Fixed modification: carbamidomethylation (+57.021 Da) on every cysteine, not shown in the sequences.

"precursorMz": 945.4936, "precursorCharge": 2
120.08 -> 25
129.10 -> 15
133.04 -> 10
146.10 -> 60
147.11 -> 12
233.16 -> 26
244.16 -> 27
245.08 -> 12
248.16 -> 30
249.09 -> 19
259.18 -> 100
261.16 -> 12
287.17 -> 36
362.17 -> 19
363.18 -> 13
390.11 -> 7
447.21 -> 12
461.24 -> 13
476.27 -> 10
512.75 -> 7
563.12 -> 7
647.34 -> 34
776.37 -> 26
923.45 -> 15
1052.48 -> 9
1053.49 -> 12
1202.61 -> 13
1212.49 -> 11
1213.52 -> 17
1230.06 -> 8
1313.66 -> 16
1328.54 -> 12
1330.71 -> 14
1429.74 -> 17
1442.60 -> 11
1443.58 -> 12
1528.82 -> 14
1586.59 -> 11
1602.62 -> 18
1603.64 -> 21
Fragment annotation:
* 147.11 = y(1)
* 1202.61 = y(11)
* 1429.74 = y(13)
* 1528.82 = y(14)
* 249.09 = b(2)
* 362.17 = b(3)
* 461.24 = b(4)
* 129.10 = y(1)-H2O
* 1313.66 = y(12)-NH3
Top hit: M(ox)TIVVQGDDTVLEQVVK
Probability correct: 90%
Alternatives: n/a
Molecular formula: C81H140N20O29S
Monoisotopic mass: 1888.9816 Da
Explained intensity: 18%
Bond coverage: 5 of 16
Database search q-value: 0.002
Measured neutral mass: 1888.973 Da
Order not fixed by the main ion series: M1-T2, V5-Q6, G7-V16

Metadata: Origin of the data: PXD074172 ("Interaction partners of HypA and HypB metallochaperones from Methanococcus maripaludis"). Taxon: Methanococcus maripaludis. Sample details: material: Strep-Tactin affinity-purified protein complexes. Protease: trypsin. MS instrument: Orbitrap Fusion Lumos.